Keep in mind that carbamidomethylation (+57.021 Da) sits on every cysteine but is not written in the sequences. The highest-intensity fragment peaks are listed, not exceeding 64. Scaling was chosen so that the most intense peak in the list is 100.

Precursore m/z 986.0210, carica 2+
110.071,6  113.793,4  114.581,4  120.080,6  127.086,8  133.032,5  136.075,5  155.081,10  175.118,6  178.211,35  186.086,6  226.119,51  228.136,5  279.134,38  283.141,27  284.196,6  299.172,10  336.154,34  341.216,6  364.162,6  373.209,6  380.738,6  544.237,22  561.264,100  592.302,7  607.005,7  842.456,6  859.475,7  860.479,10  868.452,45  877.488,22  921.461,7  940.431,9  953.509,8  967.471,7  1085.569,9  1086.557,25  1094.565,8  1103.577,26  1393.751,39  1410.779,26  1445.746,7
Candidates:
  QGLQVLTHPEPPLPQGPY, 90%
Formula: C91H139N23O26
Share of listed intensity explained: 82%
Bond coverage: 8 of 17
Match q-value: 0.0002
Observed mass: 1970.027 Da
Residues the ladder does not order: Q1-G2, Q4-V5, L6-H8, P9-E10, P11-L13, P14-Q15, P17-Y18
Identified fragments: 279.134 y2, 336.154 y3, 561.264 y5, 868.452 y8, 1094.565 y10, 1445.746 y13, 186.086 b2, 299.172 b3, 877.488 b8, 1103.577 b10, 1410.779 b13, 544.237 y5-17, 859.475 b8-18, 860.479 b8-17, 1085.569 b10-18, 1086.557 b10-17, 592.302 b11-17^2, 1393.751 b13-17, 127.086 int. GP-28, 155.081 int. GP, 226.119 int. PQ, 228.136 int. QV, 283.141 int. PQG, 341.216 int. LQV, 364.162 int. HPE, 110.071 Imm-H, 136.075 Imm-Y

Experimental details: Recorded for this sample: run type: standard; material: synthetic tryptic peptide pool. MS2 spectra: HCD, acquired on Orbitrap Fusion ETD. Origin: chemical peptide synthesis.